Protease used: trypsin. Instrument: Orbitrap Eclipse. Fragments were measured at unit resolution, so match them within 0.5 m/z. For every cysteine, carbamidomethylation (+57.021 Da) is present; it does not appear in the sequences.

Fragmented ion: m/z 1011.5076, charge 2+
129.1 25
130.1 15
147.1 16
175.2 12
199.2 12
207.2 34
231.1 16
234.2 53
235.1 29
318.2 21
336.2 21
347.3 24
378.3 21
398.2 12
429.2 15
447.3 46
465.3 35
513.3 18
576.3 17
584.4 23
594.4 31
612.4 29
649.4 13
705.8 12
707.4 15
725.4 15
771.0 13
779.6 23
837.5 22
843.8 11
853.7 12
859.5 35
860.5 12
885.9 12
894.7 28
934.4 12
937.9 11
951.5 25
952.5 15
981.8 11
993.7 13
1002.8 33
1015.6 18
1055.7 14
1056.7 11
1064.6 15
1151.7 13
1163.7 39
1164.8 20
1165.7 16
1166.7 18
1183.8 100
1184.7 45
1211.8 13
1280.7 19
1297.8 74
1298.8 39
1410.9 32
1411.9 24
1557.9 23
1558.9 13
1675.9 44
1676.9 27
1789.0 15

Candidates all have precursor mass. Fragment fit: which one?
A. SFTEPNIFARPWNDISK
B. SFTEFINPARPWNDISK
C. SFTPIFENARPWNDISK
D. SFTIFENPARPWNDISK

Best fit: B

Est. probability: 99%
Annotation: [(147.1, "y1"), (207.2, "a2"), (234.2, "y2"), (318.2, "b3-H2O"), (336.2, "b3"), (347.3, "y3"), (447.3, "b4-H2O"), (465.3, "b4"), (576.3, "y5"), (584.4, "a5"), (594.4, "b5-H2O"), (612.4, "b5"), (649.4, "y11^2"), (707.4, "b6-H2O"), (725.4, "b6"), (779.6, "y13^2"), (859.5, "y7"), (860.5, "y7+i"), (894.7, "y15^2"), (1002.8, "prec-H2O^2"), (1015.6, "y8"), (1163.7, "b10"), (1164.8, "b10+i"), (1166.7, "y10-NH3"), (1183.8, "y10"), (1184.7, "y10+i"), (1280.7, "y11-NH3"), (1297.8, "y11"), (1298.8, "y11+i"), (1410.9, "y12"), (1411.9, "y12+i"), (1557.9, "y13"), (1558.9, "y13+i"), (1675.9, "b14"), (1676.9, "b14+i"), (1789.0, "b15")]